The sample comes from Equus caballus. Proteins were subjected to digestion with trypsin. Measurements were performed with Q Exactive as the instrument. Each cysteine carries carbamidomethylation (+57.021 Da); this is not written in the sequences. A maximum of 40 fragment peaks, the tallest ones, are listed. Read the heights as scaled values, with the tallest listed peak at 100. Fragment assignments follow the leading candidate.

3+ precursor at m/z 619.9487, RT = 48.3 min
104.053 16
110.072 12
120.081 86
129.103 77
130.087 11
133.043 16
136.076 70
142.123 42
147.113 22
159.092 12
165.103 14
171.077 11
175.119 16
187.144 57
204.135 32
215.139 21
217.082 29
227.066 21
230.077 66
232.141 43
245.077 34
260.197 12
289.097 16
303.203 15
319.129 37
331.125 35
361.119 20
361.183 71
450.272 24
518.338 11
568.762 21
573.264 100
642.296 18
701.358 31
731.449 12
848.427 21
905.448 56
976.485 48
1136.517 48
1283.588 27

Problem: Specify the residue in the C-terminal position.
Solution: Arginine, written R.

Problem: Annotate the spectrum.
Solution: [(175.119, "y1 +R"), (232.141, "y2 +G"), (361.183, "y3 +E"), (573.264, "y5 +PD"), (701.358, "y6 +K"), (848.427, "y7 +F"), (905.448, "y8 +G"), (976.485, "y9 +A"), (1136.517, "y10 +C"), (568.762, "y10^2"), (1283.588, "y11 +F"), (642.296, "y11^2"), (215.139, "b2 +IT"), (187.144, "a2"), (217.082, "internal TD"), (227.066, "internal DE-H2O"), (230.077, "internal DN"), (245.077, "internal DE"), (289.097, "internal CAG"), (331.125, "internal TDN"), (361.119, "internal DNM"), (104.053, "imm(M)"), (120.081, "imm(F)"), (133.043, "imm(C(cam))")]

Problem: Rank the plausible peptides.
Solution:
1. ITDNMFCAGFKPDEGR (0.99)

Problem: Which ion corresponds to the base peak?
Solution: The signal at m/z 573.264 corresponds to y5, namely the last 5 residues (PDEGR), charge 1+.